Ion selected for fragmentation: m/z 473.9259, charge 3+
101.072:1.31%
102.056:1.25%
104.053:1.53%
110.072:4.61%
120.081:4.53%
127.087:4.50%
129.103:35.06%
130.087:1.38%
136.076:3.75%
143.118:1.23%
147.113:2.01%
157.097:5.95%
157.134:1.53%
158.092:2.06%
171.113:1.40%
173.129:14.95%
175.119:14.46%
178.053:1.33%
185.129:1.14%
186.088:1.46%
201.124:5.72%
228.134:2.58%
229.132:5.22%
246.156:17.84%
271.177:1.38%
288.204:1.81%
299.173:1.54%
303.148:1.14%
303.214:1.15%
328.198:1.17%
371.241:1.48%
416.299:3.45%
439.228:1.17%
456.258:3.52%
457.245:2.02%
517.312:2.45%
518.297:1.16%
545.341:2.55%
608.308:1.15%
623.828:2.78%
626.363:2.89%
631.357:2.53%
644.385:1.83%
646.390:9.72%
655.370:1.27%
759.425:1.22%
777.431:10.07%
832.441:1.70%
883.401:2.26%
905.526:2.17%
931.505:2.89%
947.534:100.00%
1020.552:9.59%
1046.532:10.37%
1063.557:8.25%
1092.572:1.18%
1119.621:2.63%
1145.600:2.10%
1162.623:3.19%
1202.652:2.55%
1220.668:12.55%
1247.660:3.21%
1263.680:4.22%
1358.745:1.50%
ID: GVTVDK[+43.0058]MTELRK
Est. probability: 0.75
Other possibilities: something unlisted - 0.25
Neutral mass: 1418.756 Da
Peaks accounted for: 129.10 -> a2; 1046.53 -> y8-NH3; 777.43 -> y6; 646.39 -> y5; 1063.56 -> y8; 157.10 -> b2; 1263.68 -> y10; 416.30 -> y3; 1162.62 -> y9; 931.51 -> y7-NH3; 623.83 -> y10-NH3²⁺; 545.34 -> y4; 1145.60 -> y9-NH3; 147.11 -> y1; 104.05 -> M immonium; 130.09 -> y1-NH3; 102.06 -> E immonium; 759.43 -> y6-H2O; 303.21 -> y2

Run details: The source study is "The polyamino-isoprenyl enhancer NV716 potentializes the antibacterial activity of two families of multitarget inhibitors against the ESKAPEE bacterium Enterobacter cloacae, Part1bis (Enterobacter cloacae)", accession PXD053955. The origin of the sample is Enterobacter cloacae. The sample: strain: ATCC 23355; material: cell lysate; extract: streptavidin enrichment of click-labelled proteins. Enzymatic digestion was performed using trypsin. The mass spectrometer used for acquisition was Q Exactive Plus. Processing: isotope clusters collapsed and converted to charge 1; other peaks left as measured.